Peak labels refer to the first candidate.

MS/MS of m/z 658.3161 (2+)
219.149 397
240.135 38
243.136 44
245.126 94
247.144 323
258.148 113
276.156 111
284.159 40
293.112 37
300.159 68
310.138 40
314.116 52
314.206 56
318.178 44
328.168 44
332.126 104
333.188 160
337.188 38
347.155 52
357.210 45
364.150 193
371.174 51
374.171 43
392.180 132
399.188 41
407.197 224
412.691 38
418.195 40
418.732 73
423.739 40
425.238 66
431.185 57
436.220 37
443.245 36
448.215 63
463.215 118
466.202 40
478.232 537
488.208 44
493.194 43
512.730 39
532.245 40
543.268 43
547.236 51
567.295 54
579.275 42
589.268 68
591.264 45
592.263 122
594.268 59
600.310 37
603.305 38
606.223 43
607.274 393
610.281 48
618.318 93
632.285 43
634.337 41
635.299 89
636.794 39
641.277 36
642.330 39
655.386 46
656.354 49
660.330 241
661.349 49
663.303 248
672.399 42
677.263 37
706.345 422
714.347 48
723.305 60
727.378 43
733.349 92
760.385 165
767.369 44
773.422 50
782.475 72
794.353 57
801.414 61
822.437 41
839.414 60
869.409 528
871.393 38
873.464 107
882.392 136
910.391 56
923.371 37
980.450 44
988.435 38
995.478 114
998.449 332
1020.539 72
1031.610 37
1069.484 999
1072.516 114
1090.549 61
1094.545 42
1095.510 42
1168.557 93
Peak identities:
m/z 219.149: a(2)
m/z 247.144: b(2)
m/z 258.148: y(2)-H2O
m/z 276.156: y(2)
m/z 293.112: EY internal
m/z 314.116: EAM-H2O internal
m/z 318.178: b(3)
m/z 332.126: EAM internal
m/z 364.150: AEY internal
m/z 374.171: EYV-H2O internal
m/z 392.180: EYV internal
m/z 407.197: y(3)
m/z 463.215: VAEY internal
m/z 478.232: y(4)
m/z 589.268: y(5)-H2O
m/z 607.274: y(5)
m/z 610.281: b(5)
m/z 706.345: y(6)
m/z 869.409: y(7)
m/z 980.450: y(8)-H2O
m/z 998.449: y(8)
m/z 1069.484: y(9)
m/z 1168.557: y(10)
Top candidate: FVAEYVEAMEK
Assignment confidence: almost certain, 99%
Alternatives: none in contention
Formula: C60H90N12O19S
Precursor error: +0.8 ppm
Cleavages seen: 9 of 10
Precursor neutral mass: 1314.618 Da

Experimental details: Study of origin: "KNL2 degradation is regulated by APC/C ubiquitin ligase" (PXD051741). The sample material stems from Arabidopsis thaliana. The sample: extract: IgG bead affinity purification, in-gel tryptic digest. Enzyme used for proteolysis: trypsin. Source instrument: maXis.